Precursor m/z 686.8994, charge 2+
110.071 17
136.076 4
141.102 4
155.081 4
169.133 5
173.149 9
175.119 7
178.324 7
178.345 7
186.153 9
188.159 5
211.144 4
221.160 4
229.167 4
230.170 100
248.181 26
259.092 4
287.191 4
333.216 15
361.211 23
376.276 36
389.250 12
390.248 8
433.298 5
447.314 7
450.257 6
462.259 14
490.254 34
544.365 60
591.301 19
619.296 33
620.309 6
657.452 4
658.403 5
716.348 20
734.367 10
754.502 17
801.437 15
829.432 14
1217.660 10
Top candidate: [TMT6plex]-MEEPLPAK[TMT6plex]
Estimated probability: 99%
Modified residues: a TMT 6/10/11-plex tag on the N-terminus and a TMT 6/10/11-plex tag on K8
Molecular formula: C56[13C]8H107N11[15N]2O17S
Calculated mass: 1371.7838 Da
Matched intensity: 70%
Cleavages seen: 7 of 7
Protein: Titin (TTN, Q8WZ42)
Protein positions: 10555-10562
Stretches of unproven order: none
Peak identities: {"376.276": "y1", "447.314": "y2", "544.365": "y3", "657.452": "y4", "754.502": "y5", "361.211": "b1", "490.254": "b2", "619.296": "b3", "716.348": "b4", "829.432": "b5", "333.216": "a1", "462.259": "a2", "591.301": "a3", "801.437": "a5", "211.144": "internal PL", "259.092": "internal EE", "230.170": "whole tag"}

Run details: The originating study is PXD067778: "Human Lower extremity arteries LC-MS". The analysed material came from Homo sapiens. Lower extremity artery tissue from amputations; proteins digested and TMT6-labelled, pooled, analysed by LC-MS/MS on a TripleTOF 5600 with a 95 min gradient, two repeat injections. Recorded for this sample: material: lower extremity artery. Protein digestion was performed with trypsin. Fragmentation by HCD; spectra measured on TripleTOF 5600.